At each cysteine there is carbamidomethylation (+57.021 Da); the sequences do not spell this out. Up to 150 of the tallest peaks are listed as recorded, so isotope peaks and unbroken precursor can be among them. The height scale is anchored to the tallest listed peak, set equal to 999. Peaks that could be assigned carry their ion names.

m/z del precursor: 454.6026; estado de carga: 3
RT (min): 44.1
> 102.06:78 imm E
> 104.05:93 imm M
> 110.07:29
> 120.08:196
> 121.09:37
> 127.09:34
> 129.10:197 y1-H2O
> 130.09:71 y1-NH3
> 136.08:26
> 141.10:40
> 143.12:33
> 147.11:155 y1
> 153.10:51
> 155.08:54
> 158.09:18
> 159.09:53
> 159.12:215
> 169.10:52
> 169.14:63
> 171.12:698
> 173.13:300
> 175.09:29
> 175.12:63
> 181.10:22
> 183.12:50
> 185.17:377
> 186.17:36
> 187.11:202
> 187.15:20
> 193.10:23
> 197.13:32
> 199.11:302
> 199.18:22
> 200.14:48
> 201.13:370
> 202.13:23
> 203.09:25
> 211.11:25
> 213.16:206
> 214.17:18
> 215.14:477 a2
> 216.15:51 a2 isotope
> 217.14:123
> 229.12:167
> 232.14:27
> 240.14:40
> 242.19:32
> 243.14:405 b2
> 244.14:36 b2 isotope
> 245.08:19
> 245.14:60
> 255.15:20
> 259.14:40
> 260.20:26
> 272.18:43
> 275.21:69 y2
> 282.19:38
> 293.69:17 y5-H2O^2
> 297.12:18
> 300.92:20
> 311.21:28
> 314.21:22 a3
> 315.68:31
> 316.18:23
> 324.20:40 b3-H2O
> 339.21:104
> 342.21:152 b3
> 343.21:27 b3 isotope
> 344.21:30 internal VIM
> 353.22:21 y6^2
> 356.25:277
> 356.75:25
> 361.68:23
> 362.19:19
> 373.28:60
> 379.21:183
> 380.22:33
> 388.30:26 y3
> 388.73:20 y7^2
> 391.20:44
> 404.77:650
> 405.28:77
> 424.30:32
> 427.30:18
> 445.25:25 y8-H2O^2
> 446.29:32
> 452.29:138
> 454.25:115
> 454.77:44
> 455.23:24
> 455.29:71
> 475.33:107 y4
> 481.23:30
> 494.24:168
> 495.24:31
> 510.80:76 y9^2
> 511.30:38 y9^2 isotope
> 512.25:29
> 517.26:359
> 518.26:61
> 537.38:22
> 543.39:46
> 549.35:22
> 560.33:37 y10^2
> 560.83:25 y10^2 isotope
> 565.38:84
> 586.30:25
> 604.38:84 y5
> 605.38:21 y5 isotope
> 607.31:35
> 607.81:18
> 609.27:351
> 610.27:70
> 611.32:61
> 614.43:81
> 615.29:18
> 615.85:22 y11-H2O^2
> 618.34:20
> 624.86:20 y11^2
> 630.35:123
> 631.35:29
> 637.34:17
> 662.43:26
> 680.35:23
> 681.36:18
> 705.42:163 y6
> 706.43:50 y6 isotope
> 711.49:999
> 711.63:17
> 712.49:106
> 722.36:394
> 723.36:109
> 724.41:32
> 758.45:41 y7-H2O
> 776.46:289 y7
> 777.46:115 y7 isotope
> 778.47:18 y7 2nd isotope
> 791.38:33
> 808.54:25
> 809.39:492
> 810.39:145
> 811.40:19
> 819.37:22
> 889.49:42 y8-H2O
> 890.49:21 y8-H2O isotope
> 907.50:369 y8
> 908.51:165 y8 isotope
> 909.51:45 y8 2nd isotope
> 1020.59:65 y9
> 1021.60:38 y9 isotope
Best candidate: LEVIMATESLKK (almost certain)
Formula: C60H108N14O19S | Error: +16.4 ppm | Bonds covered: 11 of 11 | Organism: Carnobacterium maltaromaticum | Residues the ladder does not order: none
Likely interfering peptide: VSLDDFGR/2 at m/z 454.73, with y1 175.12, b2 187.11, y2 232.14, y3 379.21, y4 494.24, y5 609.27, y6 722.36, y7 809.39

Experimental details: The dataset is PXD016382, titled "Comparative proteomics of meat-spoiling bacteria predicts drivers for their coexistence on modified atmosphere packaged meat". Proteins were cut into peptides with trypsin. Fragmentation by HCD; spectra measured on Q Exactive HF-X.